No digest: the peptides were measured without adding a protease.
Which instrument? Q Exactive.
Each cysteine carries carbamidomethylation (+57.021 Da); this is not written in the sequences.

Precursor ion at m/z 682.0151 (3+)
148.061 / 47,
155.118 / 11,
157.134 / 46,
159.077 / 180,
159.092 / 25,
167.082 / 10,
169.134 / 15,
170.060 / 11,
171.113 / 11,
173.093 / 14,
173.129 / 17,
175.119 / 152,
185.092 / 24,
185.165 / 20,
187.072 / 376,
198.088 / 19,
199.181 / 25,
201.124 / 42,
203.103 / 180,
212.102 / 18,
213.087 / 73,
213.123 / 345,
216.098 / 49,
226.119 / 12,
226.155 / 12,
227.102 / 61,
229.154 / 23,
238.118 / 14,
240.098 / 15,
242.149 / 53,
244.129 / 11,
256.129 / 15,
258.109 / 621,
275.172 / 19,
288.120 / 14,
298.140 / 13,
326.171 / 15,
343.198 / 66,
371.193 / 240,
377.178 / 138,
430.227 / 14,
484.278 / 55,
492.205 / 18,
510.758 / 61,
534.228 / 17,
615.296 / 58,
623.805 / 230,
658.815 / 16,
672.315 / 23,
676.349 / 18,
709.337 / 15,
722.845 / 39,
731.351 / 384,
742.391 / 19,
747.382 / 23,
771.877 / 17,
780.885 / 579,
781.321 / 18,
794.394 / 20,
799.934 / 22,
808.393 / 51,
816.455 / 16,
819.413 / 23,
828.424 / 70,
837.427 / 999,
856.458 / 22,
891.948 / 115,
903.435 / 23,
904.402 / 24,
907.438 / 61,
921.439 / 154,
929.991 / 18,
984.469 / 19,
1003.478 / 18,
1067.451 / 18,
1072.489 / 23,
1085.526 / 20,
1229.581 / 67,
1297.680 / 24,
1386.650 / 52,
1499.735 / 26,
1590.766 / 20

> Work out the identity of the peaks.
175.119  y_1 +R
377.178  y_3 +SD
492.205  y_4 +D
747.382  y_6 +VR
921.439  y_8 +SS
510.758  y_9++ +V
623.805  y_11++ +PE
731.351  y_13++ +TN
780.885  y_14++ +V
837.427  y_15++ +I
187.072  b_2 +DA
258.109  b_3 +A
371.193  b_4 +I
484.278  b_5 +I
903.435  y_8-H2O
1003.478  y_9-NH3
1229.581  y_11-NH3
615.296  y_11-NH3++
672.315  y_12-NH3++
771.877  y_14-H2O++
828.424  y_15-H2O++
240.098  b_3-H2O
159.077  a_2
343.198  a_4
173.129  int. VT-CO
198.088  int. TN-H2O
201.124  int. VT
212.102  int. NP
216.098  int. TN
227.102  int. PE
326.171  int. PEV

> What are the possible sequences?
DAAIIVTNPEVSSVRDSDR 99%